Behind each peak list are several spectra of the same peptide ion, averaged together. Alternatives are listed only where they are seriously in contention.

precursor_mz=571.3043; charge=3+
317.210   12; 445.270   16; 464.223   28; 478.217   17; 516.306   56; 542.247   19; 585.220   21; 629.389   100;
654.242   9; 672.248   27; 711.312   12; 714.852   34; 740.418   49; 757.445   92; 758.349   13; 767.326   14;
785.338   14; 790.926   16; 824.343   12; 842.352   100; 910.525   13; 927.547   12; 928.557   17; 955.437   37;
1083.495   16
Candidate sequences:
1. MGMHQSLGIQLAQLGK (confidence 99%)
Modifications: none
Molecular formula: C73H126N22O21S2
Calculated mass: 1710.8909 Da
Matched intensity: 86%
Backbone bonds with an ion: 10 of 15
Order taken from the database: G2-Q5, L14-K16
Fragment assignments:
- 842.352: b8
- 629.389: y6
- 757.445: y7
- 516.306: y5
- 740.418: y7-NH3
- 955.437: b9
- 672.248: b6
- 585.220: b5
- 542.247: b10²⁺
- 478.217: b9²⁺
- 1083.495: b10
- 445.270: y4
- 790.926: y15²⁺
- 767.326: b7-H2O
- 785.338: b7
- 910.525: y9-NH3
- 824.343: b8-H2O
- 317.210: y3
- 927.547: y9
- 654.242: b6-H2O

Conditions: This sample is of Zea mays origin. The peptide ions were fragmented by CID.